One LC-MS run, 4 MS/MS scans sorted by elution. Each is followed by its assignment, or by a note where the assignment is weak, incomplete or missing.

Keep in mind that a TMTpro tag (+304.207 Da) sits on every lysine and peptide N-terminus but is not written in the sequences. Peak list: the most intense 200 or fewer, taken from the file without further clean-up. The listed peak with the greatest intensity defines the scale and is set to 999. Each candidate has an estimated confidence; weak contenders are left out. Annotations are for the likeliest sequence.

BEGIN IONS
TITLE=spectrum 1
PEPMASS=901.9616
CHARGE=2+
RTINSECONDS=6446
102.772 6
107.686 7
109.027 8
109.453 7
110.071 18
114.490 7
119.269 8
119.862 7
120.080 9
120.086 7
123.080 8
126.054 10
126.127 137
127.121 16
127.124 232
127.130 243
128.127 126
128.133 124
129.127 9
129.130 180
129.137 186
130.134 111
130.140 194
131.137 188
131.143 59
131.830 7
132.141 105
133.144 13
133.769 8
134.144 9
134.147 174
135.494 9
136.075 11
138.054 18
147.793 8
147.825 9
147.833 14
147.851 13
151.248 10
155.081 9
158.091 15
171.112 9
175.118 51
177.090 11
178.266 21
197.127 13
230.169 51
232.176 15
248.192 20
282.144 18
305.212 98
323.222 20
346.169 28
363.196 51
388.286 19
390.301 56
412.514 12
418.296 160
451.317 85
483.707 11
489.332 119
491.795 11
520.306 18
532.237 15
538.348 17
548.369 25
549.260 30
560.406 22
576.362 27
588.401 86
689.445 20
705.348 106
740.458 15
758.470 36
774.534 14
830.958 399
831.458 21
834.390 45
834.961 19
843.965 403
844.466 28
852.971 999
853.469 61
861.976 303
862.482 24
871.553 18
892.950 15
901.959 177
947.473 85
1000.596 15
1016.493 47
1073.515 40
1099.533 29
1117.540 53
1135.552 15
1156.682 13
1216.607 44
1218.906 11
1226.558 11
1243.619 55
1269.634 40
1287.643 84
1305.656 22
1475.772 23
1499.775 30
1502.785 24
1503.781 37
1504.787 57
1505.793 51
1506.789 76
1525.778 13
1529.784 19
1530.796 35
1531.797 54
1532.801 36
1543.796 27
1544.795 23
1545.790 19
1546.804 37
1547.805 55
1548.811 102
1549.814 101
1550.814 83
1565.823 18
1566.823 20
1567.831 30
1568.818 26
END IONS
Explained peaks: 175.118 = y1 +R; 363.196 = y3 +ST; 549.260 = y5 +GE; 705.348 = y7 +GV; 834.390 = y8 +E; 947.473 = y9 +L; 418.296 = b1 +L; 489.332 = b2 +A; 588.401 = b3 +V; 689.445 = b4 +T; 158.091 = y1-NH3; 346.169 = y3-NH3; 532.237 = y5-NH3; 1016.493 = y10-H3PO4; 1117.540 = y11-H3PO4; 1216.607 = y12-H3PO4; 1287.643 = y13-H3PO4; 758.470 = b5-H3PO4; 871.553 = b6-H3PO4; 1000.596 = b7-H3PO4; 1156.682 = b9-H3PO4; 390.301 = a1; 560.406 = a3; 852.971 = prec-H3PO4++; 892.950 = prec-H2O++; 901.959 = prec++; 171.112 = int AV; 305.212 = whole tag; 126.127 = tag reporter; 127.121 = tag reporter; 127.124 = tag reporter; 127.130 = tag reporter; 128.127 = tag reporter; 128.133 = tag reporter; 129.127 = tag reporter; 129.130 = tag reporter; 129.137 = tag reporter; 130.134 = tag reporter; 130.140 = tag reporter; 131.137 = tag reporter; 131.143 = tag reporter; 132.141 = tag reporter; 133.144 = tag reporter; 134.144 = tag reporter; 134.147 = tag reporter; 853.469 = prec-H3PO4++ isotope
Call: LAVTS(+79.97)LEGVGESTR
Confidence in the match: 99%

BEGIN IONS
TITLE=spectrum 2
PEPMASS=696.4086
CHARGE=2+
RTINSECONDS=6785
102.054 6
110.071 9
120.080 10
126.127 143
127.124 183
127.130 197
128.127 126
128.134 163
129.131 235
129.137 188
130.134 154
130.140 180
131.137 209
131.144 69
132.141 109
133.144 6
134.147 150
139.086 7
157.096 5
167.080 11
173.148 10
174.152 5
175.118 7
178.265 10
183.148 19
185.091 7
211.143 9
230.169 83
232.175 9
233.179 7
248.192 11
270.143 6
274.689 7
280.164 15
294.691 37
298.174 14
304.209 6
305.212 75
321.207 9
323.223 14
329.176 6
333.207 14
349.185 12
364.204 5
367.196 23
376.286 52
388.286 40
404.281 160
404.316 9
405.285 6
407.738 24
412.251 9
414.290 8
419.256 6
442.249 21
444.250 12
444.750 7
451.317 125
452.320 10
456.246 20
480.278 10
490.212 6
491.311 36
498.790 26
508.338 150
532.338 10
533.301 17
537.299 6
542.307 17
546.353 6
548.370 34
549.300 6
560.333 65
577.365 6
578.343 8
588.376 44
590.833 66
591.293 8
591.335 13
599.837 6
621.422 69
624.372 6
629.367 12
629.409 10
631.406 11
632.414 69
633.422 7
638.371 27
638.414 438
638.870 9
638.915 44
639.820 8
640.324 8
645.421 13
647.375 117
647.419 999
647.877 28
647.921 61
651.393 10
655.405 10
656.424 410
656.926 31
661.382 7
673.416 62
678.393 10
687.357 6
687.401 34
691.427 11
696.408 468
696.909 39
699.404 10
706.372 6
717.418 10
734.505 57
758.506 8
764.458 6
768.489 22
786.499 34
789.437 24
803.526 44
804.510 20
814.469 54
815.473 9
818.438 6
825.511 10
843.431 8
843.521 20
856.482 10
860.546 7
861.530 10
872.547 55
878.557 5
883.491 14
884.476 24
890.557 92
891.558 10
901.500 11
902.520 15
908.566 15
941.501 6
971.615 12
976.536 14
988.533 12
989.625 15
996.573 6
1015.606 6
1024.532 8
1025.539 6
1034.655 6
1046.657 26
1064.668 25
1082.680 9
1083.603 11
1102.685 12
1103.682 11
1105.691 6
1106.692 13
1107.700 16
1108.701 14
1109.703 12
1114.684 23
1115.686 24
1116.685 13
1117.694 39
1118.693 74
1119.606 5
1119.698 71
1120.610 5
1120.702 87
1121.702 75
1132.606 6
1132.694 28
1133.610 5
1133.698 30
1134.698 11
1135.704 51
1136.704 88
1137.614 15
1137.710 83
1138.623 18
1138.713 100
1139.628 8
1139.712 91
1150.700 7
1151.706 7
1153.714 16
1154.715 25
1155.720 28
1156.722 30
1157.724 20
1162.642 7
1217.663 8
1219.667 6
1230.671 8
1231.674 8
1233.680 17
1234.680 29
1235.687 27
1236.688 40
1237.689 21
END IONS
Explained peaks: 451.317 = y1 +K; 508.338 = y2 +G; 621.422 = y3 +L; 734.505 = y4 +L; 901.500 = y5 +S(+79.97); 988.533 = y6 +S; 404.281 = b1 +V; 491.311 = b2 +S; 884.476 = b5 +S(+79.97)LL; 941.501 = b6 +G; 803.526 = y5-H3PO4; 883.491 = y5-H2O; 442.249 = y5-H2O++; 890.557 = y6-H3PO4; 560.333 = b3-H3PO4; 673.416 = b4-H3PO4; 786.499 = b5-H3PO4; 843.521 = b6-H3PO4; 376.286 = a1; 856.482 = a5; 647.419 = prec-H3PO4++; 687.401 = prec-H2O++; 696.408 = prec++; 305.212 = whole tag; 126.127 = tag reporter; 127.124 = tag reporter; 127.130 = tag reporter; 128.127 = tag reporter; 128.134 = tag reporter; 129.131 = tag reporter; 129.137 = tag reporter; 130.134 = tag reporter; 130.140 = tag reporter; 131.137 = tag reporter; 131.144 = tag reporter; 132.141 = tag reporter; 133.144 = tag reporter; 134.147 = tag reporter; 405.285 = b1 isotope; 452.320 = y1 isotope; 647.921 = prec-H3PO4++ isotope; 696.909 = prec++ isotope; 891.558 = y6-H3PO4 isotope
Call: VSS(+79.97)LLGK
Confidence in the match: 50%
Next best: VSS(+79.97)ILGK, probability 50%

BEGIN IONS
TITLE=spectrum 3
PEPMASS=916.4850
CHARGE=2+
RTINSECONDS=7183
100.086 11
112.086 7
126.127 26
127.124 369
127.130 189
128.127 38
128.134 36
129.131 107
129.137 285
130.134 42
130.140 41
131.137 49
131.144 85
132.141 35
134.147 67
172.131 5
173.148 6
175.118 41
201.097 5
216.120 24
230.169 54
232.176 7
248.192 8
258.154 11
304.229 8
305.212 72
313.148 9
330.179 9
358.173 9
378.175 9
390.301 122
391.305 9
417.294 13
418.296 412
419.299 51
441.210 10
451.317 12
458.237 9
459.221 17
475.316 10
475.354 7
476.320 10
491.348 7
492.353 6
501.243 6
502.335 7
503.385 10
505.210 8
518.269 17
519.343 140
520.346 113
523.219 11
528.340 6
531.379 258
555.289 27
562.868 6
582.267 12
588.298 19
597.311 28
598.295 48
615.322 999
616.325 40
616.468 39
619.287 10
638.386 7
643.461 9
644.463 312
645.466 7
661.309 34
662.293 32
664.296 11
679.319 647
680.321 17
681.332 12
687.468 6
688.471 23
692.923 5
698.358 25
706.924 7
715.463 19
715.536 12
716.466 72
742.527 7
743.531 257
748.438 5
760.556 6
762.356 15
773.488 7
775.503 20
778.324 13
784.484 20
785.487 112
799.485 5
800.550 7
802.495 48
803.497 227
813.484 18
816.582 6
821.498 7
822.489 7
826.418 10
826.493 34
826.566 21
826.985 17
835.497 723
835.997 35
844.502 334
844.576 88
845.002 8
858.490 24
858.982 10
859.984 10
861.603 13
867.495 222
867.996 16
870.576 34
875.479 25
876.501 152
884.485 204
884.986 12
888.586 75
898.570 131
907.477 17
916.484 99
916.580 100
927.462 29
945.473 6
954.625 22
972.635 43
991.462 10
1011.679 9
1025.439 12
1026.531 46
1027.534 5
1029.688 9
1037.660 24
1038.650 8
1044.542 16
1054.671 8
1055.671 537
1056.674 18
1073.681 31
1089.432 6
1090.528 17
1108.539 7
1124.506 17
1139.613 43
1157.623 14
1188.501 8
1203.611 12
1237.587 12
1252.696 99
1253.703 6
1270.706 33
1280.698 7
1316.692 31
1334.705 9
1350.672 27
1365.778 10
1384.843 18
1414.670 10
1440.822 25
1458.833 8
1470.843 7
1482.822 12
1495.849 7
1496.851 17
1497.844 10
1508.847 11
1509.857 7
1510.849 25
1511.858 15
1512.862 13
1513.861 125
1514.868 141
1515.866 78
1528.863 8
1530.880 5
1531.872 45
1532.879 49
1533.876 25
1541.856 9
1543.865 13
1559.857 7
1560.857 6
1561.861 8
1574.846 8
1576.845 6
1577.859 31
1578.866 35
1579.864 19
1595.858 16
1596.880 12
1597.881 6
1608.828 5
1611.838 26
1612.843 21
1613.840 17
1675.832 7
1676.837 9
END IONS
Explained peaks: 175.118 = y1 +R; 582.267 = y4 +PYM(+15.99); 679.319 = y5 +P; 1089.432 = y8 +TQT(+79.97); 1188.501 = y9 +V; 1414.670 = y11 +LI; 418.296 = b1 +I; 531.379 = b2 +L; 644.463 = b3 +I; 743.531 = b4 +V; 844.576 = b5 +T; 972.635 = b6 +Q; 258.154 = y2-CH4SO; 518.269 = y4-CH4SO; 615.322 = y5-CH4SO; 662.293 = y5-NH3; 762.356 = y6-H3PO4; 991.462 = y8-H3PO4; 1025.439 = y8-CH4SO; 1090.528 = y9-H3PO4; 1124.506 = y9-CH4SO; 1203.611 = y10-H3PO4; 1237.587 = y10-CH4SO; 1316.692 = y11-H3PO4; 1350.672 = y11-CH4SO; 826.566 = b5-H2O; 954.625 = b6-H2O; 1055.671 = b7-H3PO4; 390.301 = a1; 503.385 = a2; 616.468 = a3; 715.536 = a4; 816.582 = a5; 867.495 = prec-H3PO4++; 884.485 = prec-CH4SO++; 907.477 = prec-H2O++; 916.484 = prec++; 358.173 = int PPY; 505.210 = int PPYM(+15.99); 112.086 = imm(R-NH3); 305.212 = whole tag; 126.127 = tag reporter; 127.124 = tag reporter; 127.130 = tag reporter; 128.127 = tag reporter; 128.134 = tag reporter; 129.131 = tag reporter; 129.137 = tag reporter; 130.134 = tag reporter; 130.140 = tag reporter; 131.137 = tag reporter; 131.144 = tag reporter; 132.141 = tag reporter; 134.147 = tag reporter; 391.305 = a1 isotope; 419.299 = b1 isotope; 616.325 = y5-CH4SO isotope; 645.466 = b3 isotope; 680.321 = y5 isotope; 867.996 = prec-H3PO4++ isotope; 884.986 = prec-CH4SO++ isotope; 1056.674 = b7-H3PO4 isotope
Call: ILIVTQT(+79.97)PPYM(+15.99)R
Confidence in the match: 99%

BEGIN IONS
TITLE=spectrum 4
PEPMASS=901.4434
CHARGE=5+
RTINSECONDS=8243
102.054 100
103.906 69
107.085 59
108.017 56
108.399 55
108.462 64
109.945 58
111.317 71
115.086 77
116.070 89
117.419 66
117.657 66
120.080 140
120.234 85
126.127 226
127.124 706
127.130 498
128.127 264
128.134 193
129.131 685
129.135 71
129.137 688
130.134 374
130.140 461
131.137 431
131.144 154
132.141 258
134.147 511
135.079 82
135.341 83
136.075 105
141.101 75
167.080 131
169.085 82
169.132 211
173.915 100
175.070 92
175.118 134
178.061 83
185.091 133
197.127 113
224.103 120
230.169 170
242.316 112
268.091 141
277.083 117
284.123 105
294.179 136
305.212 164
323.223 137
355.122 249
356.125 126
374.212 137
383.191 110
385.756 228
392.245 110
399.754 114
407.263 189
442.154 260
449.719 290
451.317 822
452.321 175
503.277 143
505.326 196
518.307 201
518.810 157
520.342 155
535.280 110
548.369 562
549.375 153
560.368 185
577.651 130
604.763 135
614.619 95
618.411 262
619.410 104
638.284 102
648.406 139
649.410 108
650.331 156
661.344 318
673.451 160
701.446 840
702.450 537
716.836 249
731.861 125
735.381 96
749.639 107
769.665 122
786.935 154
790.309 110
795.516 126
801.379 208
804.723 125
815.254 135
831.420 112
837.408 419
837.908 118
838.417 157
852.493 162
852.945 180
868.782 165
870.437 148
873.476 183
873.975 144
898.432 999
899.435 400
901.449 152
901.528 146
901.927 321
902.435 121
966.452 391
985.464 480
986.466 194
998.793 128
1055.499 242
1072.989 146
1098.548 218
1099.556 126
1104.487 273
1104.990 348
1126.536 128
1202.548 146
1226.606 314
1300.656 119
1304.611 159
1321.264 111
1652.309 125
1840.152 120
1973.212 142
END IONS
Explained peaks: 175.118 = y1 +R; 374.212 = y4 +AGA; 801.379 = y8; 898.432 = y9 +P; 449.719 = y9++; 985.464 = y10 +S; 1098.548 = y11 +L; 1226.606 = y12 +Q; 873.476 = y17++; 1304.611 = b9; 716.836 = b10++ +Q; 837.408 = b12++ +LQ; 966.452 = b14++ +EE; 1104.487 = b16++ +M(+15.99)E; 1202.548 = b18++ +PV; 661.344 = b4-H3PO4; 852.945 = b13-H3PO4++; 1055.499 = b16-H3PO4++; 284.123 = int EGP; 294.179 = int PPV; 383.191 = int PVEG; 407.263 = int PPVL; 520.342 = int PPVLI; 648.406 = int PPVLIQ; 102.054 = imm(E); 305.212 = whole tag; 126.127 = tag reporter; 127.124 = tag reporter; 127.130 = tag reporter; 128.127 = tag reporter; 128.134 = tag reporter; 129.131 = tag reporter; 129.135 = tag reporter; 129.137 = tag reporter; 130.134 = tag reporter; 130.140 = tag reporter; 131.137 = tag reporter; 131.144 = tag reporter; 132.141 = tag reporter; 134.147 = tag reporter; 649.410 = int PPVLIQ isotope; 837.908 = b12++ isotope; 838.417 = b12++ 2nd isotope; 873.975 = y17++ isotope; 899.435 = y9 isotope; 986.466 = y10 isotope; 1099.556 = y11 isotope; 1104.990 = b16++ isotope
Call: EASS(+79.97)PPTHIQLQEEM(+15.99)EPVEGPAPPVLIQLSPPNTDAGAR
Confidence in the match: 60%
Next best: EAS(+79.97)SPPTHIQLQEEM(+15.99)EPVEGPAPPVLIQLSPPNTDAGAR, probability 30%

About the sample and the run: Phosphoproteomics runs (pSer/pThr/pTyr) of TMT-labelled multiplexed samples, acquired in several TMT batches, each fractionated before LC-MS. The sample: fraction: 7. The protein sample was treated with trypsin for digestion. Ions fragmented via HCD.